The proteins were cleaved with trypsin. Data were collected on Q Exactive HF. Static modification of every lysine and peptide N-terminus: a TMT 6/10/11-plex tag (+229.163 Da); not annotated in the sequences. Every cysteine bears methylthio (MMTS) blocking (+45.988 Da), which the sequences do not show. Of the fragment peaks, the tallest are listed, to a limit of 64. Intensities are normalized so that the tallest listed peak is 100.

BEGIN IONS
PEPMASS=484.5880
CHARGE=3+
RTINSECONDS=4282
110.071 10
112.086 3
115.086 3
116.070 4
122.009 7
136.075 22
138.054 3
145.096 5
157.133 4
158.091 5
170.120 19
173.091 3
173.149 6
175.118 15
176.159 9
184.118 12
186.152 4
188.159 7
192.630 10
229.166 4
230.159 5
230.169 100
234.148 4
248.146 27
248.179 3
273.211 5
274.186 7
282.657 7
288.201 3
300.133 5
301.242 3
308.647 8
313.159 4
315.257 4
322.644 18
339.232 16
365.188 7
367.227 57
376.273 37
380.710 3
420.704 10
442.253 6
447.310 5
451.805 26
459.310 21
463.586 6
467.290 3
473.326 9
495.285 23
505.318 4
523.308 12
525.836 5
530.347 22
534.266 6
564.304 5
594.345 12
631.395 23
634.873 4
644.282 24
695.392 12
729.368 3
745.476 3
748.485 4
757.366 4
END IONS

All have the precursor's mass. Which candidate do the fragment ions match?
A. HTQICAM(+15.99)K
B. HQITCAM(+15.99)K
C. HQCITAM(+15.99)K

C.

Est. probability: 99%
Fragment assignments:
110.07: H immonium
184.12: b1(2+)
230.17: whole tag
248.15: b2(2+)
322.64: b3(2+)
339.23: a1
367.23: b1
376.27: y1
420.70: b5-H2O(2+)
459.31: y2-CH4SO
467.29: a2
495.29: b2
523.31: y2
530.35: y3-CH4SO
534.27: y7-H2O(2+)
594.35: y3
631.40: y4-CH4SO
644.28: b3
695.39: y4
729.37: a4
757.37: b4